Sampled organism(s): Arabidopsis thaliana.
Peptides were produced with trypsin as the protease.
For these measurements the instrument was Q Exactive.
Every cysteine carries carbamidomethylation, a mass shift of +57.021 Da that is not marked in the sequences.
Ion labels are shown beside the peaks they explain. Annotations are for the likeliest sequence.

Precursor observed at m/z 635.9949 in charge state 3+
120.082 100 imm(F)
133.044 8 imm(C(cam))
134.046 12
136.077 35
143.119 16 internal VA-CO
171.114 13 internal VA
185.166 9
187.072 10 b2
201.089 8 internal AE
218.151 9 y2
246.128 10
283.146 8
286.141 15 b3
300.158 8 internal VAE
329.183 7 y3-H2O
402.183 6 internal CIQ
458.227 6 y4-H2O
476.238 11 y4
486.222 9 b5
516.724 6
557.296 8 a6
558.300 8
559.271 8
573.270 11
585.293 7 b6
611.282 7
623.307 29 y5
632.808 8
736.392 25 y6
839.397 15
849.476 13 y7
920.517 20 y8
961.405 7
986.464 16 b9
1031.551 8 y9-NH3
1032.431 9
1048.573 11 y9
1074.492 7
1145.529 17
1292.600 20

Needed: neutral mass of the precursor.
First m/z − 1.00728, then × 3: 1904.963 Da.

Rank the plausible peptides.
ADVAEVCIQALLFEEAK
P(correct): 99%
Alternatives: -

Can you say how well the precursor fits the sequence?
The calculated value is m/z 635.9924, and the resulting error is +3.9 ppm.

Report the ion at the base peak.
The ion imm(F) gives the peak at m/z 120.082; it corresponds to the immonium ion of phenylalanine.

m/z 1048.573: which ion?
The ion y9 accounts for m/z 1048.573: the last 9 residues (QALLFEEAK), charge 1+.

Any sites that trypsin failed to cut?
There are none.